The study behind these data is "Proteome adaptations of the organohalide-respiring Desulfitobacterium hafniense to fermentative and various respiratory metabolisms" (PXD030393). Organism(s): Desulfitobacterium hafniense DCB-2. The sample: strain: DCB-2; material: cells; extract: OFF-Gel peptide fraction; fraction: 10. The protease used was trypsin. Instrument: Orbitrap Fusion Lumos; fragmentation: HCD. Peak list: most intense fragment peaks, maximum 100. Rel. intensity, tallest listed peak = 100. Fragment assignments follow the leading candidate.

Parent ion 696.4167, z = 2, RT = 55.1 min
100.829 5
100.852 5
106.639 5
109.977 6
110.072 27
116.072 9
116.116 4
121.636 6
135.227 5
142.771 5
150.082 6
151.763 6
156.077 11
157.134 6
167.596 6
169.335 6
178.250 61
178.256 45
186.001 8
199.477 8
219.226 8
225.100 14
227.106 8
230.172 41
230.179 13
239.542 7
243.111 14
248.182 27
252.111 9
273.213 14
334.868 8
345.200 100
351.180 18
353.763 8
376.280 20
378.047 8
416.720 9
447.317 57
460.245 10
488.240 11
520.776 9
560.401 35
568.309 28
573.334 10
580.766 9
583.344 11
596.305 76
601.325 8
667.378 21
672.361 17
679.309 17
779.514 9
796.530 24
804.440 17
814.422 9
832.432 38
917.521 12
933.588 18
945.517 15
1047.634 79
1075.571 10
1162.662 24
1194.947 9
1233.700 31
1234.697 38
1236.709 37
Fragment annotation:
376.280 y(1)+ +K(tmt)
447.317 y(2)+ +A
560.401 y(3)+ +L
796.530 y(5)+ +VH
933.588 y(6)+ +H
1047.634 y(8)+ +GG
345.200 b(1)+ +(tmt)-N(deam)
596.305 b(4)+ +GGH
832.432 b(6)+ +VH
416.720 b(6)++
945.517 b(7)+ +L
814.422 b(6)-H2O+
568.309 a(4)+
804.440 a(6)+
917.521 a(7)+
252.111 int. GGH
351.180 int. GGHV
110.072 immonium H
230.172 tag ion
Rank 1: (tmt)-N(deam)GGHVHLAK(tmt)
Confidence: confident, 99%
Could also be: none found
Bond coverage: 6 of 8; Taxon: Desulfitobacterium hafniense; Order not shown by the fragments: V5-H6